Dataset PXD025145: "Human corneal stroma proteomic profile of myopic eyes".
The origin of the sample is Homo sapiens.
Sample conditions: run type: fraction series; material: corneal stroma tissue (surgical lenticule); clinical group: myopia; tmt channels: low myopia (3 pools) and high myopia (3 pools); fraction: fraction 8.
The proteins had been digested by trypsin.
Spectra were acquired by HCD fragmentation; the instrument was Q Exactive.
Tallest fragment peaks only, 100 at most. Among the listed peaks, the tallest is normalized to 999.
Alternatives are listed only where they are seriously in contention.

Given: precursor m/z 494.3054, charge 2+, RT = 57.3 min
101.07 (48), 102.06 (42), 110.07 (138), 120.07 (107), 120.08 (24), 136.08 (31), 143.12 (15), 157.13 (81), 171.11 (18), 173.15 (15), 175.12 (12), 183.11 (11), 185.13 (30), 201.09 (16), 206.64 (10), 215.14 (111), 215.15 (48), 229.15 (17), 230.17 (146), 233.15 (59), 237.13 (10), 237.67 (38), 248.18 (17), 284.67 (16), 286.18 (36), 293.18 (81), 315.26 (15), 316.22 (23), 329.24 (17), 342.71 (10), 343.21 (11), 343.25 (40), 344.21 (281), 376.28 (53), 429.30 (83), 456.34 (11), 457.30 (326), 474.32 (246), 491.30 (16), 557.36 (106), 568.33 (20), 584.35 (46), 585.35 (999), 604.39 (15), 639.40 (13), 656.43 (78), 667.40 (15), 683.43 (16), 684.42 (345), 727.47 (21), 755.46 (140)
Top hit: (+229.16)-NLQVALT - confident
Mods: a TMT 6/10/11-plex tag on the N-terminus | Matched intensity: 76% | Bonds covered: 6 of 6 | From protein: Collagen alpha-3(VI) chain (COL6A3, P12111) | Taxon: Homo sapiens | Cleavage: one end was not made by the enzyme | Order not shown by the fragments: none
Fragment matches:
- 101.07: imm. Q
- 102.06: y1-18
- 120.07: y1
- 143.12: int(VA-28)
- 157.13: int(AL-28)
- 171.11: int(VA)
- 185.13: int(AL)
- 215.14: y2-18
- 230.17: cleaved tag
- 233.15: y2
- 286.18: y3-18
- 316.22: a1
- 344.21: b1
- 429.30: a2
- 457.30: b2
- 557.36: a3
- 568.33: b3-17
- 585.35: b3
- 656.43: a4
- 667.40: b4-17
- 684.42: b4
- 727.47: a5
- 755.46: b5